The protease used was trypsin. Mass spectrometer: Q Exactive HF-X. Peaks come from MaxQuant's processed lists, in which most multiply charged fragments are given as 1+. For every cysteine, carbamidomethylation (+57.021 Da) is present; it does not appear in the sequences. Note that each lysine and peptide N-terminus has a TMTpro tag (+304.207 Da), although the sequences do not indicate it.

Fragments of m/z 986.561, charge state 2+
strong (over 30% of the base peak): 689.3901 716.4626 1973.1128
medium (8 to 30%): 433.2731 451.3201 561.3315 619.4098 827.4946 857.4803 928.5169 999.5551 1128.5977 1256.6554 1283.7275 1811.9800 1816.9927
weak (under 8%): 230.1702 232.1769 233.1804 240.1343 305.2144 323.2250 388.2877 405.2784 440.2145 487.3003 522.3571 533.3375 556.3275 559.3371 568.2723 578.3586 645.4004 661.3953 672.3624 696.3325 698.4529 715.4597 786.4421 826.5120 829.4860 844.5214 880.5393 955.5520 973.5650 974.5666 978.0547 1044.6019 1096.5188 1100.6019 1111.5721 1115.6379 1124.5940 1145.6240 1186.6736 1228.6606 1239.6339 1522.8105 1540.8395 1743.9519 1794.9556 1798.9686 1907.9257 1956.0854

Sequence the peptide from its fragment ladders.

The precursor has m/z 986.561 and charge 2+, which gives a neutral mass of 1971.107 Da.

y fragments, read from the C-terminus, starting with one water and one proton (19.018):
y1 451.3201: +432.3023 = K(+304.21)
y2 522.3571: +71.0370 = A
y3 619.4098: +97.0527 = P
y4 716.4626: +97.0528 = P
y5 844.5214: +128.0588 = Q
y6 973.5650: +129.0436 = E
y7 1044.6019: +71.0369 = A
y8 1115.6379: +71.0360 = A
y9 1186.6736: +71.0357 = A
y10 1283.7275: +97.0539 = P
From the last y ion up to MH+: 688.39 = a gap of unknown composition

Start at 1.007 (a proton) and follow the b series from the N-terminus:
b1 433.2731: +432.2658 = Q with the terminal +304.21
b2 561.3315: +128.0584 = Q
b3 689.3901: +128.0586 = Q
b4 786.4421: +97.0520 = P
b5 857.4803: +71.0382 = A
b6 928.5169: +71.0366 = A
b7 999.5551: +71.0382 = A
b8 1128.5977: +129.0426 = E
b9 1256.6554: +128.0577 = Q

The spectrum matches QQQPAAAEQPPAK, whose calculated mass is 1971.103 Da.

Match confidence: almost certain
Assignments: y(1) 451.3201, y(2) 522.3571, y(3) 619.4098, y(4) 716.4626, y(5) 844.5214, y(6) 973.5650, y(7) 1044.6019, y(8) 1115.6379, y(9) 1186.6736, y(10) 1283.7275, b(1) 433.2731, b(2) 561.3315, b(3) 689.3901, b(4) 786.4421, b(5) 857.4803, b(6) 928.5169, b(7) 999.5551, b(8) 1128.5977, b(9) 1256.6554, y(4)-H2O 698.4529, y(5)-NH3 827.4946, y(6)-H2O 955.5520, y(12)-NH3 1522.8105, b(3)-NH3 672.3624, b(8)-NH3 1111.5721, b(9)-NH3 1239.6339, a(1) 405.2784, a(2) 533.3375, a(3) 661.3953, a(5) 829.4860, a(8) 1100.6019, a(9) 1228.6606, precursor-NH3++ 978.0547, internal-PAA 240.1343, internal-PAAAE 440.2145, internal-PAAAEQ 568.2723, tag ion 305.2144